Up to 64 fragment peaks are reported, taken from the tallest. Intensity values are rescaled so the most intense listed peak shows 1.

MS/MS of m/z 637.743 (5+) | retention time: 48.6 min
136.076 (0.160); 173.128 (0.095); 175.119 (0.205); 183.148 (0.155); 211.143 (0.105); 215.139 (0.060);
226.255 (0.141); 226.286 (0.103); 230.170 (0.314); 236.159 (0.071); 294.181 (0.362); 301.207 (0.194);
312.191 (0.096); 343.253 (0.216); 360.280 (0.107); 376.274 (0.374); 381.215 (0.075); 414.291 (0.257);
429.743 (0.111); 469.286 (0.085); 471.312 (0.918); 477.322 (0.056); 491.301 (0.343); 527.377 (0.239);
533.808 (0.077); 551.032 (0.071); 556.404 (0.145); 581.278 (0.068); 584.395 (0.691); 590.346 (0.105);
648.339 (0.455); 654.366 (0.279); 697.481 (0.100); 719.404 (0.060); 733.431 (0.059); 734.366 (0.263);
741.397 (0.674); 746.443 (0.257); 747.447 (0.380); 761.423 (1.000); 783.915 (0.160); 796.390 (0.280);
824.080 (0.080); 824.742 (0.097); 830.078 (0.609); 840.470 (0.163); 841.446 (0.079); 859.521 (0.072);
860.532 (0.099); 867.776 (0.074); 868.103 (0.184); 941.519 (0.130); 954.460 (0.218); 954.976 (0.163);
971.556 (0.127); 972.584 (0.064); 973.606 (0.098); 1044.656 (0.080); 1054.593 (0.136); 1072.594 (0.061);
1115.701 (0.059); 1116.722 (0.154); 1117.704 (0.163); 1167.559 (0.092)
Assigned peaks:
136.08,immonium Y
175.12,y1
230.17,tag ion
343.25,b1
469.29,y5^2+
471.31,b2
533.81,y6^2+
556.40,a3
584.40,b3
590.35,y7^2+
697.48,b4
719.40,y9^2+
734.37,y15^3+
783.92,y10^2+
796.39,y17^3+
830.08,y18^3+
867.78,y19^3+
868.10,y19^3+ iso1
954.46,y13^2+
Match: [TMT6plex]-LQLLTGEHRPEDEEELEK[TMT6plex]ELYR
Confidence: 0.99
Other contenders: nothing close
Elemental formula: C134[13C]8H228N34[15N]2O46
Monoisotopic mass: 3183.6818 Da
Share of listed intensity explained: 38%
Backbone bonds with an ion: 13 of 21
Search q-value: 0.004
Precursor neutral mass: 3183.679 Da
Residues the ladder does not order: G6-E7, H8-R9, P10-D12, K18-Y21

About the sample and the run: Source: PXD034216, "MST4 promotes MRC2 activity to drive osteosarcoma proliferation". The biological material was derived from Homo sapiens. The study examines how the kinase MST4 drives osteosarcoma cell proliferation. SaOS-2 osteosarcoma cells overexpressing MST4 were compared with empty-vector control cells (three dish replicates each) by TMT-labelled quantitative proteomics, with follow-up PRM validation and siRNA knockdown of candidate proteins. Sample conditions: strain: SaOS-2; material: osteosarcoma cells; tmt mix: MST4 overexpression and empty vector control, three replicates each. Protein cleavage by trypsin. Instrument used: Orbitrap Fusion. Fragmentation used: HCD.